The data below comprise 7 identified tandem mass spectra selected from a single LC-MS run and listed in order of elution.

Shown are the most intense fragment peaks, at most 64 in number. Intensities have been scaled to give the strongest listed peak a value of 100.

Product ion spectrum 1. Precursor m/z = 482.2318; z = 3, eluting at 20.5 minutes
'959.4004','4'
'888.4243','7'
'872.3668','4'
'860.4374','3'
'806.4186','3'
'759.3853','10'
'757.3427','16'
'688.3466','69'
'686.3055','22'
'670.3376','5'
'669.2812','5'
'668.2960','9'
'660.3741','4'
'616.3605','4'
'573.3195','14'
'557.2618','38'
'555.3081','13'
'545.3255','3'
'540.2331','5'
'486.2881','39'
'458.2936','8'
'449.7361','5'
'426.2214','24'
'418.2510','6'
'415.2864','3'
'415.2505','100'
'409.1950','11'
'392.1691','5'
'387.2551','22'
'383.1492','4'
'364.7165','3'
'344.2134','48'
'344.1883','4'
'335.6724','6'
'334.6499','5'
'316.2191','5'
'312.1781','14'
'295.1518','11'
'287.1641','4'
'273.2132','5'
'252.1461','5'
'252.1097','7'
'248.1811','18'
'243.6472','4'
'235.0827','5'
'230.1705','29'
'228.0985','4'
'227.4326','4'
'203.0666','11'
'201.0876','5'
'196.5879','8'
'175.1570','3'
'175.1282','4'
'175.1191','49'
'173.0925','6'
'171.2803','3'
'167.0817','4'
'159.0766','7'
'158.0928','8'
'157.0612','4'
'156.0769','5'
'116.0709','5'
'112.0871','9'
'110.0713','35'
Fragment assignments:
- 175.1191: y1 +R
- 312.1781: y2 +H
- 426.2214: y3 +N
- 557.2618: y4 +M
- 686.3055: y5 +E
- 757.3427: y6 +A
- 872.3668: y7 +D
- 959.4004: y8 +S
- 344.2134: b1 +[+229.1629]-N
- 415.2505: b2 +A
- 486.2881: b3 +A
- 573.3195: b4 +S
- 688.3466: b5 +D
- 759.3853: b6 +A
- 888.4243: b7 +E
- 158.0928: y1-NH3
- 295.1518: y2-NH3
- 409.1950: y3-NH3
- 540.2331: y4-NH3
- 668.2960: y5-H2O
- 669.2812: y5-NH3
- 334.6499: y5-H2O^2+
- 555.3081: b4-H2O
- 670.3376: b5-H2O
- 316.2191: a1
- 387.2551: a2
- 458.2936: a3
- 545.3255: a4
- 860.4374: a7
- 159.0766: int. AS
- 173.0925: int. AE-CO
- 201.0876: int. AE
- 203.0666: int. SD
- 252.1097: int. NH
- 383.1492: int. MNH
- 110.0713: immonium H
- 112.0871: immonium R-NH3
- 230.1705: intact tag
Sequence: [+229.1629]-NAASDAEMNHR
Estimated confidence: 0.99
Modifications: a TMT 6/10/11-plex tag on the N-terminus
Theoretical neutral mass: 1443.6728 Da
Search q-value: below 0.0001
Protein: A-kinase anchor protein 13 (AKAP13, Q12802)
Location: 1571-1581

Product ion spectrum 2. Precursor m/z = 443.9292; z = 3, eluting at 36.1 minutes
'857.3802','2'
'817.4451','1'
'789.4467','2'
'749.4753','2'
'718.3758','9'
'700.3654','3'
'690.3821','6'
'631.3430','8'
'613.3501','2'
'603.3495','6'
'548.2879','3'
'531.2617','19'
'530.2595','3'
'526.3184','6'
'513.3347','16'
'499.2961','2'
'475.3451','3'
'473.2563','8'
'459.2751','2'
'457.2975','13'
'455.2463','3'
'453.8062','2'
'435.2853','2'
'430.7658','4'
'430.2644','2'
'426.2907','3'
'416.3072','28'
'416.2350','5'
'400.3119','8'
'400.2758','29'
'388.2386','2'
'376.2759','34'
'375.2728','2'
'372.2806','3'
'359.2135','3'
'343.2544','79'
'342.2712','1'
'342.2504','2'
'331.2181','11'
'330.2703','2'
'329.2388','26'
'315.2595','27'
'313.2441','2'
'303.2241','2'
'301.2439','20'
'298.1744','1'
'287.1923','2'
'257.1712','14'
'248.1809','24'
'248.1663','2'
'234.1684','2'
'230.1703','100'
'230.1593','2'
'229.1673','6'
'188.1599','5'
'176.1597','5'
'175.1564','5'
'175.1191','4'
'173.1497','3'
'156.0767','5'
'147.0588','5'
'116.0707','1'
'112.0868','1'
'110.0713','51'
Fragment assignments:
- 376.2759: y1 +K[+229.1629]
- 513.3347: y2 +H
- 257.1712: y2^2+
- 329.2388: b1 +[+229.1629]-V
- 400.2758: b2 +A
- 457.2975: b3 +G
- 631.3430: b4 +C[+71.0371]
- 718.3758: b5 +S
- 817.4451: b6 +V
- 700.3654: b5-H2O
- 301.2439: a1
- 372.2806: a2
- 603.3495: a4
- 690.3821: a5
- 789.4467: a6
- 110.0713: immonium H
- 230.1703: intact tag
Sequence: [+229.1629]-VAGC[+71.0371]SVHK[+229.1629]
Estimated confidence: 0.90
Protein: RNA-binding protein Raly (RALY, Q9UKM9)
Location: 48-55

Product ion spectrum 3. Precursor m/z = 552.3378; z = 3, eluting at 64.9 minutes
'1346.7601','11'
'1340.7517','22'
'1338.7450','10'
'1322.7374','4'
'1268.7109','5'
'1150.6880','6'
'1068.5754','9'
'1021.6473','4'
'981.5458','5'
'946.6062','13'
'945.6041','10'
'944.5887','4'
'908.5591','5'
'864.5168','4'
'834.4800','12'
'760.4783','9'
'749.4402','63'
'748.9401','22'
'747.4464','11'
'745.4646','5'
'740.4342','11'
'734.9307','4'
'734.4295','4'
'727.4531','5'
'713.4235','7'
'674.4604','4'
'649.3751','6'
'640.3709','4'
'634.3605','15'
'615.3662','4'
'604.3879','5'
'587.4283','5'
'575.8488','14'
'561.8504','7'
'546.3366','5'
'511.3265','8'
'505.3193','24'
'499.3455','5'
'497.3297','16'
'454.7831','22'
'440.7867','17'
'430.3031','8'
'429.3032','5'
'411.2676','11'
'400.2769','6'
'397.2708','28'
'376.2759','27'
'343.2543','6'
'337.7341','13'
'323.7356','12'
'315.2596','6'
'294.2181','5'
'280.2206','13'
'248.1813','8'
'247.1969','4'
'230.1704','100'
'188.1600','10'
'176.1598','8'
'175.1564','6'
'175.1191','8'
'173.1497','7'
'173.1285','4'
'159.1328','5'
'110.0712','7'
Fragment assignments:
- 376.2759: y1 +K[+229.1629]
- 505.3193: y2 +E
- 634.3605: y3 +E
- 747.4464: y4 +L
- 834.4800: y5 +S
- 981.5458: y6 +F
- 1068.5754: y7 +S
- 587.4283: b1 +[+229.1629]-K[+229.1629]
- 294.2181: b1^2+
- 674.4604: b2 +S
- 337.7341: b2^2+
- 411.2676: b3^2+ +F
- 908.5591: b4 +S
- 454.7831: b4^2+
- 1021.6473: b5 +L
- 511.3265: b5^2+
- 1150.6880: b6 +E
- 575.8488: b6^2+
- 640.3709: b7^2+ +E
- 546.3366: prec-H2O^3+
- 230.1704: intact tag
Sequence: [+229.1629]-K[+229.1629]SFSLEEK[+229.1629]
Estimated confidence: 0.99
Modifications: a TMT 6/10/11-plex tag on the N-terminus, a TMT 6/10/11-plex tag on K1 and a TMT 6/10/11-plex tag on K8
Theoretical neutral mass: 1653.9910 Da
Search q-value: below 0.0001
Protein: PIN2/TERF1-interacting telomerase inhibitor 1 (PINX1, Q96BK5)
Location: 109-116

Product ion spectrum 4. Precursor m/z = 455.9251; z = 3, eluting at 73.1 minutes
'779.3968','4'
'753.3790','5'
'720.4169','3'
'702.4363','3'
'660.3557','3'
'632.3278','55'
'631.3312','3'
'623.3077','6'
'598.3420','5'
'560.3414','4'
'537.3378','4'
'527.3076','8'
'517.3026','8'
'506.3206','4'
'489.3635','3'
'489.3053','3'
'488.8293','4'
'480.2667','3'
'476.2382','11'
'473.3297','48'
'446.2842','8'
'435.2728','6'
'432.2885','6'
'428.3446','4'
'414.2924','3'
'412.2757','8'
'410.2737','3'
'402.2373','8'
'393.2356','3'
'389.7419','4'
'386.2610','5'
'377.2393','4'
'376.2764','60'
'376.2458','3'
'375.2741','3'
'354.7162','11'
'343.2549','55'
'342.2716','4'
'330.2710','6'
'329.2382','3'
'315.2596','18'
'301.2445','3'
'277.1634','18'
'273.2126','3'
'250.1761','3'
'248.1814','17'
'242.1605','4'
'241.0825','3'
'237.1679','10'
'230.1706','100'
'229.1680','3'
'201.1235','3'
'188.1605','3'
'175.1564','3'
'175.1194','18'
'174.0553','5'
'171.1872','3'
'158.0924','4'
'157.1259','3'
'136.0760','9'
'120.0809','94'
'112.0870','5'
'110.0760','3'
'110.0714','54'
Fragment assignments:
- 376.2764: y1 +K[+229.1629]
- 473.3297: y2 +P
- 237.1679: y2^2+
- 343.2549: b1 +[+229.1629]-L
- 517.3026: b2 +C[+71.0371]
- 632.3278: b3 +D
- 779.3968: b4 +F
- 315.2596: a1
- 489.3053: a2
- 120.0809: immonium F
- 230.1706: intact tag
Sequence: [+229.1629]-LC[+71.0371]DFNPK[+229.1629]
Estimated confidence: 0.90

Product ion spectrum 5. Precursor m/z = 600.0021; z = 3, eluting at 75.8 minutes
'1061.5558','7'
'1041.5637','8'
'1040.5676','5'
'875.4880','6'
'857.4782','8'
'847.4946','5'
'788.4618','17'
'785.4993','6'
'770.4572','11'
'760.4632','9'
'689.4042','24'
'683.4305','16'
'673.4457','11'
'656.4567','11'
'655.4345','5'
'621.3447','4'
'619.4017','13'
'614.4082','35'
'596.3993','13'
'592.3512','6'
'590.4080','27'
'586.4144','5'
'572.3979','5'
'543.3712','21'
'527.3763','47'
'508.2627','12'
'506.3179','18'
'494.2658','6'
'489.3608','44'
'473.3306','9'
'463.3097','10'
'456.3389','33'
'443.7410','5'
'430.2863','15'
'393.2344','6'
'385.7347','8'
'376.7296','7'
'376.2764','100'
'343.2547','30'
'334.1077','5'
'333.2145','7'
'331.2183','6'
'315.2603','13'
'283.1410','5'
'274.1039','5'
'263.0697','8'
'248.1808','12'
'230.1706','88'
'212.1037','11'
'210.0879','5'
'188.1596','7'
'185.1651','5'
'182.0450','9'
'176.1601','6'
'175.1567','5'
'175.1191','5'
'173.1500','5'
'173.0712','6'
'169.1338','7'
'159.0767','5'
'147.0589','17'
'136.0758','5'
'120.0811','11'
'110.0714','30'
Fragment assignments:
- 376.2764: y1 +K[+229.1629]
- 489.3608: y2 +I
- 590.4080: y3 +T
- 343.2547: b1 +[+229.1629]-L
- 456.3389: b2 +L
- 527.3763: b3 +A
- 614.4082: b4 +S
- 788.4618: b5 +C[+71.0371]
- 875.4880: b6 +S
- 1061.5558: b8 +AD
- 572.3979: y3-H2O
- 673.4457: y4-CH4SO
- 596.3993: b4-H2O
- 857.4782: b6-H2O
- 315.2603: a1
- 586.4144: a4
- 760.4632: a5
- 847.4946: a6
- 159.0767: int. AS
- 263.0697: int. DM[+15.9949]
- 274.1039: int. SAD
- 334.1077: int. ADM[+15.9949]
- 230.1706: intact tag
Sequence: [+229.1629]-LLASC[+71.0371]SADM[+15.9949]TIK[+229.1629]
Estimated confidence: 0.90
Protein: Platelet-activating factor acetylhydrolase IB subunit beta (PAFAH1B1, P43034)
Location: 164-175

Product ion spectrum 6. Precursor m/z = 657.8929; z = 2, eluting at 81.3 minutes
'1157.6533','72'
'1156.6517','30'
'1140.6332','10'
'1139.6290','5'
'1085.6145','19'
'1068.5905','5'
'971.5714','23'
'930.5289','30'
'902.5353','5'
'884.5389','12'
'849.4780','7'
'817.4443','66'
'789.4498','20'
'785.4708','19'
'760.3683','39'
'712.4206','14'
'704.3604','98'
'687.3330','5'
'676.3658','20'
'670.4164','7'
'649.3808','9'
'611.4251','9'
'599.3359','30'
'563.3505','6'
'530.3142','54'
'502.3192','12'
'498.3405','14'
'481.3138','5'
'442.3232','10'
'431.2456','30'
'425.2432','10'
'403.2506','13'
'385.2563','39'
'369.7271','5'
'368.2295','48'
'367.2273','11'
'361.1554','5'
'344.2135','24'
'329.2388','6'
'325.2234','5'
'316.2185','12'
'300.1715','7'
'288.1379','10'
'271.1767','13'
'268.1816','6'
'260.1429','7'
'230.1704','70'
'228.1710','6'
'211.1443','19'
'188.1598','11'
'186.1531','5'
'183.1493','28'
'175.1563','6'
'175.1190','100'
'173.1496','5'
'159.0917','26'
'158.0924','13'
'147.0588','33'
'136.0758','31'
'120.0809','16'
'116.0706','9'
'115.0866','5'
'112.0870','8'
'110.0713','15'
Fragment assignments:
- 175.1190: y1 +R
- 385.2563: y3 +PL
- 498.3405: y4 +I
- 611.4251: y5 +I
- 785.4708: y6 +C[+71.0371]
- 884.5389: y7 +V
- 971.5714: y8 +S
- 344.2135: b1 +[+229.1629]-N
- 431.2456: b2 +S
- 530.3142: b3 +V
- 704.3604: b4 +C[+71.0371]
- 817.4443: b5 +I
- 930.5289: b6 +I
- 158.0924: y1-NH3
- 271.1767: y2-NH3
- 368.2295: y3-NH3
- 481.3138: y4-NH3
- 687.3330: b4-NH3
- 316.2185: a1
- 403.2506: a2
- 502.3192: a3
- 676.3658: a4
- 789.4498: a5
- 902.5353: a6
- 649.3808: prec-NH3^2+
- 183.1493: int. IP-CO
- 211.1443: int. IP
- 260.1429: int. C[+71.0371]I-CO
- 288.1379: int. C[+71.0371]I
- 361.1554: int. SVC[+71.0371]
- 112.0870: immonium R-NH3
- 230.1704: intact tag
Sequence: [+229.1629]-NSVC[+71.0371]IIPLR
Estimated confidence: 0.90
Protein: U3 small nucleolar RNA-interacting protein 2 (RRP9, O43818)
Location: 457-465

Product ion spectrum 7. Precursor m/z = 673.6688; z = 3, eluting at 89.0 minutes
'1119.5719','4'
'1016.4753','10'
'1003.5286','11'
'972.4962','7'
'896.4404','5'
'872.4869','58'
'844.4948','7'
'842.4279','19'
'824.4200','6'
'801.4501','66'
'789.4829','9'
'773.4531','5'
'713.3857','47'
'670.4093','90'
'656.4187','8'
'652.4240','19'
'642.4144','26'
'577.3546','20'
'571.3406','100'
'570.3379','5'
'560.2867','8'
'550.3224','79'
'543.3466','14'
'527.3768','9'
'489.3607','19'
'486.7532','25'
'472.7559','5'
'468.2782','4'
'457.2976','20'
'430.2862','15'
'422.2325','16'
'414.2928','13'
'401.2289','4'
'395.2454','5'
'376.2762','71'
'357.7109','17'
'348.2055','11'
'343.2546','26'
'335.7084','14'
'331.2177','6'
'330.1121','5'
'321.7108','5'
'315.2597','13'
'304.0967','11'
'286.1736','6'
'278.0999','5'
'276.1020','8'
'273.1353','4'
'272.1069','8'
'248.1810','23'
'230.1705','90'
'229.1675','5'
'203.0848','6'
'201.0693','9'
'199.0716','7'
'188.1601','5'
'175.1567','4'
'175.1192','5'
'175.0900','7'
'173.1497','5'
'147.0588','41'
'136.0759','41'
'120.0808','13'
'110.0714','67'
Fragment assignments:
- 376.2762: y1 +K[+229.1629]
- 550.3224: y2 +C[+71.0371]
- 713.3857: y3 +Y
- 842.4279: y4 +E
- 1016.4753: y5 +C[+71.0371]
- 343.2546: b1 +[+229.1629]-I
- 457.2976: b2 +N
- 571.3406: b3 +N
- 670.4093: b4 +V
- 801.4501: b5 +M
- 872.4869: b6 +A
- 1003.5286: b7 +M
- 824.4200: y4-H2O
- 315.2597: a1
- 543.3466: a3
- 642.4144: a4
- 773.4531: a5
- 844.4948: a6
- 175.0900: int. MA-CO
- 203.0848: int. MA
- 276.1020: int. C[+71.0371]E-CO
- 304.0967: int. C[+71.0371]E
- 136.0759: immonium Y
- 230.1705: intact tag
Sequence: [+229.1629]-INNVMAMC[+71.0371]EYC[+71.0371]K[+229.1629]
Estimated confidence: 0.90
Protein: Zinc finger MYM-type protein 4 (ZMYM4, Q5VZL5)
Location: 722-733
Likely also present: [+229.1629]-TVFHEEFIHYLK[+229.1629]/3 at m/z 674.38, with b2 430.2862, y2 489.3607, b3 577.3546, y3 652.4240, y4 789.4829, b6 972.4962, b7 1119.5719

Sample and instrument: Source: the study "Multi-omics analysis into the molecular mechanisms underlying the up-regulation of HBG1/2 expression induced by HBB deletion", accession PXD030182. This sample is of Homo sapiens origin. Conditions of this sample: strain: HUDEP2; material: cells; mixed conditions: wild type and HBB knockout. enzyme=trypsin. How were the spectra acquired? On LTQ Orbitrap, using HCD.